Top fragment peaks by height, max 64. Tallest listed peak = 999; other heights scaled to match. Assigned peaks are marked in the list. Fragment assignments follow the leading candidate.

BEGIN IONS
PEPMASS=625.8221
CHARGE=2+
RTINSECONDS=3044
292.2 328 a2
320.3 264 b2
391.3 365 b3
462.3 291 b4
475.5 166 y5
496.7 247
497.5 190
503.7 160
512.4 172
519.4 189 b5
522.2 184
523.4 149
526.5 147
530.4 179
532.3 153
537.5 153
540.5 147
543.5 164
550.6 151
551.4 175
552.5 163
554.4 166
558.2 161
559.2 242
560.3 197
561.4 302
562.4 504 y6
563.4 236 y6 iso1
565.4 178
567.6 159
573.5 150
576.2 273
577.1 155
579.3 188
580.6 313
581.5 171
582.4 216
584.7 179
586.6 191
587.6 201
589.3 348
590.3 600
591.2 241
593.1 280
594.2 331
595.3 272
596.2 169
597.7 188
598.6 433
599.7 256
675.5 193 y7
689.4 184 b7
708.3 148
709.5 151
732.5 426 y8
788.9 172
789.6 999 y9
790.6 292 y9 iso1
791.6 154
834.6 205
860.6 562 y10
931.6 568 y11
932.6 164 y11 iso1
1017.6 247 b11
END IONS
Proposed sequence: [+57.0215]-DFAAGGISAAVSK, probability 40%; D[+57.0215]FAAGGISAAVSK, probability 35%
These differ only in where the modification sits.
Observed mass: 1249.630 Da

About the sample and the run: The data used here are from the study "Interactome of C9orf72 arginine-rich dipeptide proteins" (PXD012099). Taxon: Drosophila melanogaster. Experimental condition: material: brain (adult neurons); genotype: elavGS-driven polyGR (90-100 repeats) with GSTAP tag; treatment: bait: polyGR; extract: tandem affinity purification (GSTAP). The protease used was trypsin. The instrument was LTQ Orbitrap Velos, and the fragmentation method was CID. Expect fragment mass errors of up to 0.5 m/z.